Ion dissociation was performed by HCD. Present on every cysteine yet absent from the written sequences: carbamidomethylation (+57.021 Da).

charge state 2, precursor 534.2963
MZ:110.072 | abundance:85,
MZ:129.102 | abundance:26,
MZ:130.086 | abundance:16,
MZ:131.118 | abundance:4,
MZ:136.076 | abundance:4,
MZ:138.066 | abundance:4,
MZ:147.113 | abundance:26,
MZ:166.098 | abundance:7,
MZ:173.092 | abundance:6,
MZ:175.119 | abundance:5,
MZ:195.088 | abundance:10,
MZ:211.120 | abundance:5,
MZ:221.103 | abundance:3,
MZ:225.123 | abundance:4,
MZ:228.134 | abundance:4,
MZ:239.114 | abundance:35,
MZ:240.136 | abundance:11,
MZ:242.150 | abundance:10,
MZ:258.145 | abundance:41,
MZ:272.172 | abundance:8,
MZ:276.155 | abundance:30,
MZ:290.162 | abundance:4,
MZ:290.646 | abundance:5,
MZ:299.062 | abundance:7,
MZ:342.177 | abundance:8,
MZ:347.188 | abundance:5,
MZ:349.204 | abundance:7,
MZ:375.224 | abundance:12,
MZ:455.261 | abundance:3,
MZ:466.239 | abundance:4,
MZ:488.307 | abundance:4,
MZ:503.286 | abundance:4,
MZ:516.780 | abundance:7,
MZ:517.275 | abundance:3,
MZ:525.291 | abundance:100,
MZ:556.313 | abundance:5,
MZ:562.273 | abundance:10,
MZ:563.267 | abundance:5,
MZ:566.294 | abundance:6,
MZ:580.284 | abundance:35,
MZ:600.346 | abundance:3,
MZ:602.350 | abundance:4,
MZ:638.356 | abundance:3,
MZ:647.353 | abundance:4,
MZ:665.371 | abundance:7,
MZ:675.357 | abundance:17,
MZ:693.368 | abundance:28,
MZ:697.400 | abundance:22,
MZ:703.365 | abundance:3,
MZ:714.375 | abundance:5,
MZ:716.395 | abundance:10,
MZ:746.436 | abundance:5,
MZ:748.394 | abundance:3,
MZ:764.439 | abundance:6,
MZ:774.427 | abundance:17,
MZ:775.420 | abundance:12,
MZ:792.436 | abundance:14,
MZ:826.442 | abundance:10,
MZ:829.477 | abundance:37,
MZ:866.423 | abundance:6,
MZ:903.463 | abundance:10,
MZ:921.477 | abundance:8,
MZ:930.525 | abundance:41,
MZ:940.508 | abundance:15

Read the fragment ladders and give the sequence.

For precursor m/z 534.2963 and charge 2+: neutral mass 1066.578 Da.

Reading from the C-terminal end, the y series starts at water plus a proton (19.018):
y1 147.113: +128.095 = K
y2 276.155: +129.042 = E
y3 375.224: +99.069 = V
y4 488.307: +113.083 = L/I
y5 602.350: +114.043 = N
y6 716.395: +114.045 = N
y7 829.477: +113.082 = L/I
y8 930.525: +101.048 = T
Going from the last y ion to the whole peptide (MH+): 137.06 = H

The b series is read from the N-terminus and starts from a proton (1.007):
b2 239.114: +238.107 = a gap that could be H + T
b4 466.239: +227.125 = a gap that could be A + R, or L/I + N, or Q + V
b5 580.284: +114.045 = N
b6 693.368: +113.084 = L/I
b7 792.436: +99.068 = V
b8 921.477: +129.041 = E
Interval from the last b ion to the full peptide (MH+ less H2O): 128.10 = K

So the match is HTLNNLVEK, and its mass works out to 1066.577 Da. Note that the steps do not separate L from I.

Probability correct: 99%
Ions assigned: p-H2O^2+ at 525.291, imm H at 110.072, y2-H2O at 258.145, y8 at 930.525, y7 at 829.477, b5 at 580.284, b2 at 239.114, y2 at 276.155, b6 at 693.368, y1-H2O at 129.102, y1 at 147.113, b6-H2O at 675.357, b7-H2O at 774.427, y1-NH3 at 130.086, b7 at 792.436, y3 at 375.224, b5-H2O at 562.273, y6 at 716.395, b8-H2O at 903.463, b8 at 921.477, int LNN at 342.177, a6 at 665.371, a7 at 764.439, a2 at 211.120, b5^2+ at 290.646, b6^2+ at 347.188, b4 at 466.239, y4 at 488.307, y5 at 602.350, int LN at 228.134, b2-H2O at 221.103, int LNNL at 455.261